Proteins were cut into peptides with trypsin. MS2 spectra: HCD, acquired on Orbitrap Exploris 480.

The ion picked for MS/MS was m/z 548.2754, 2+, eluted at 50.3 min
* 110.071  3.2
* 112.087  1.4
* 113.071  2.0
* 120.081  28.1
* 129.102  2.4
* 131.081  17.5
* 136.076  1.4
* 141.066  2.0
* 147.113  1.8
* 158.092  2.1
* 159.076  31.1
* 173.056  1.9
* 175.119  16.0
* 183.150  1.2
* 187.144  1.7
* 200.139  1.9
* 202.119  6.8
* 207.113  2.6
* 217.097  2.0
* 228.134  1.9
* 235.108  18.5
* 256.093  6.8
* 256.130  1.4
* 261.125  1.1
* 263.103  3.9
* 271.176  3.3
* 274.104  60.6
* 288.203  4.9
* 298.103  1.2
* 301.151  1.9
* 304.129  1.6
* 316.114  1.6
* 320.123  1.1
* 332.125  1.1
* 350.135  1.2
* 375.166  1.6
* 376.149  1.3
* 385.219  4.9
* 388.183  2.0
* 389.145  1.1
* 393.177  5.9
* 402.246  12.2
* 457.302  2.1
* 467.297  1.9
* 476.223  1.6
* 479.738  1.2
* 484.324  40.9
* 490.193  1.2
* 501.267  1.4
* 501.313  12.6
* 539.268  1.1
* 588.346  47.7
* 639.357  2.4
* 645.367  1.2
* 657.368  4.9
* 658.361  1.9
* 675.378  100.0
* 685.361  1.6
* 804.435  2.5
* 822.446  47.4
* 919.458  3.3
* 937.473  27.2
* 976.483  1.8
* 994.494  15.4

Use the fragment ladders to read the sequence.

With m/z 548.2754 and charge 2+, the precursor has a neutral mass of 1094.536 Da.

From a start of water plus a proton (19.018), the y ions read from the C-terminal end:
y1 175.119: +156.101 = R
y2 288.203: +113.084 = L/I
y3 402.246: +114.043 = N
y4 501.313: +99.067 = V
y5 588.346: +87.033 = S
y6 675.378: +87.032 = S
y7 822.446: +147.068 = F
y8 937.473: +115.027 = D
y9 994.494: +57.021 = G
From the last y ion up to MH+: 101.05 = T

b series, reading in from the N-terminus, initial value a proton (1.007):
b2 159.076: +158.069 = maybe A + S, or G + T; order not shown
b3 274.104: +115.028 = D

Peptide: TGDFSSVNIR | calculated mass: 1094.536 Da. These steps cannot tell L from I.

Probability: 99%
Peak identities: 675.378 (y6+), 274.104 (b3+), 588.346 (y5+), 822.446 (y7+), 159.076 (b2+), 120.081 (immonium F), 937.473 (y8+), 235.108 (int(FS)), 131.081 (a2+), 175.119 (y1+), 994.494 (y9+), 501.313 (y4+), 402.246 (y3+), 256.093 (b3-H2O+), 385.219 (y3-NH3+), 657.368 (y6-H2O+), 288.203 (y2+), 263.103 (int(DF)), 271.176 (y2-NH3+), 919.458 (y8-H2O+), 207.113 (int(FS-CO)), 804.435 (y7-H2O+), 158.092 (y1-NH3+), 388.183 (int(SSVN)), 217.097 (int(FS-H2O)), 141.066 (b2-H2O+), 228.134 (int(NI)), 200.139 (int(NI-CO)), 301.151 (int(SVN)), 173.056 (int(GD)), 976.483 (y9-H2O+), 112.087 (immonium R-NH3), 350.135 (int(DFS)), 490.193 (b5-H2O+), 320.123 (int(GDF)), 332.125 (int(DFS-H2O)), 539.268 (precursor-H2O++)